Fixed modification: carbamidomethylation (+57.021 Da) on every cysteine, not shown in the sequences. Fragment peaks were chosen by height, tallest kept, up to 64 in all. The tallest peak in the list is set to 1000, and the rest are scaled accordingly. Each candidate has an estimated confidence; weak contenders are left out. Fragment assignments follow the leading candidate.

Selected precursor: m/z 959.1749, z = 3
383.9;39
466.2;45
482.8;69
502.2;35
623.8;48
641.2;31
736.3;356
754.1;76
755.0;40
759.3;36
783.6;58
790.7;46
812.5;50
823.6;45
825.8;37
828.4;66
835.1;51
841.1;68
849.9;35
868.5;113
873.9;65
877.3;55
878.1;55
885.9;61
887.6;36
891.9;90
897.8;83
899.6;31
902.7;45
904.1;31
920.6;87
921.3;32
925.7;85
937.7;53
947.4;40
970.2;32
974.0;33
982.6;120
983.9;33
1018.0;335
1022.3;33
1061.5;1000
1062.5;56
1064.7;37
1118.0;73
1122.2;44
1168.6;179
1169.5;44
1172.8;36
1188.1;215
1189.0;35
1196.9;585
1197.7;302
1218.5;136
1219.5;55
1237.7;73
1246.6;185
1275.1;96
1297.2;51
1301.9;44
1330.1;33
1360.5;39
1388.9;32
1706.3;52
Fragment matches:
383.9: b7^2
823.6: b8
868.5: y15-18^2
937.7: b17^2
1018.0: y18-18^2
1388.9: y25^2
Match: VSHIVVMGIGEPFDNYDNVIAFLNIV, possible, 45%
Neutral mass: 2874.503 Da

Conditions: The sample was sourced from Trichococcus patagoniensis. Sample conditions: strain: DSM 18806T; material: cells; treatment: growth at 0 °C; extract: French press lysate, in-gel tryptic digest; fraction: gel slice b. The peptides come from proteins digested with trypsin. Recorded with CID fragmentation (instrument: LTQ Orbitrap). Low-resolution MS/MS; allow 0.5 m/z on fragment masses.